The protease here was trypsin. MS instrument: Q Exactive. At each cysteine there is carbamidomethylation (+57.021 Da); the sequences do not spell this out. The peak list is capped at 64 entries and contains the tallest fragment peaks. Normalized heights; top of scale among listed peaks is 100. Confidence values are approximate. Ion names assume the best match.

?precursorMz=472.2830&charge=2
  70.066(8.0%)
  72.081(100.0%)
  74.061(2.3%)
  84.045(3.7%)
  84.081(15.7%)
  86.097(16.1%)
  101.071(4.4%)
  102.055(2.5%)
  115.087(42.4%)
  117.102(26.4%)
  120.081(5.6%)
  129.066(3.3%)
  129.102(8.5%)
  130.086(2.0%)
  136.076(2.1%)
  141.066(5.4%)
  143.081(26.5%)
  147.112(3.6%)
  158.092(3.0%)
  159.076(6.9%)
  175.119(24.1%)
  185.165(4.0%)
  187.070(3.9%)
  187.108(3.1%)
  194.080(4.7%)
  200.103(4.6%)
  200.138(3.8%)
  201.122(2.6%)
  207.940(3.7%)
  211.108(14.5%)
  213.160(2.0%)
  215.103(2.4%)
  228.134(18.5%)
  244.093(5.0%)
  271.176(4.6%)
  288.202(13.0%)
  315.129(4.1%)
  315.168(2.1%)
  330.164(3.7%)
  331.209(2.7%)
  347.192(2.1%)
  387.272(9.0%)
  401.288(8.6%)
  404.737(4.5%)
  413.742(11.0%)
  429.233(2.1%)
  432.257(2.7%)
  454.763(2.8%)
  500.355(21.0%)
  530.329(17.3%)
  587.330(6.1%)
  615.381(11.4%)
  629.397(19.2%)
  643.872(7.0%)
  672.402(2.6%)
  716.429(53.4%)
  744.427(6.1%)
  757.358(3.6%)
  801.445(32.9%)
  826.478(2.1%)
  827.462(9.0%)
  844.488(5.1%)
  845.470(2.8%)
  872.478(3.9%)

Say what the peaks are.
72.081 imm V | 716.429 y6 | 175.119 y1 | 500.355 y4 | 228.134 b2 | 86.097 imm L/I | 211.108 b2-NH3 | 288.202 y2 | 615.381 y5 | 413.742 y7-H2O 2+ | 387.272 y3 | 827.462 y7-NH3 | 844.488 y7 | 271.176 y2-NH3 | 101.071 imm Q | 185.165 int(LV-CO) | 200.138 a2 | 84.045 imm Q-NH3 | 330.164 int(TDL) | 158.092 y1-NH3 | 74.061 imm T | 826.478 y7-H2O | 429.233 int(TDLV) | 213.160 int(LV)

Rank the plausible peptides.
VQTDLVLR
Posterior probability: 99%
Further peaks fit a co-eluting peptide: AAGDVELLR (2+, m/z 472.26): 143.081 b2 | 200.103 b3 | 315.129 b4 | 401.288 y3 | 530.329 y4 | 629.397 y5 | 744.427 y6 | 801.445 y7 | 872.478 y8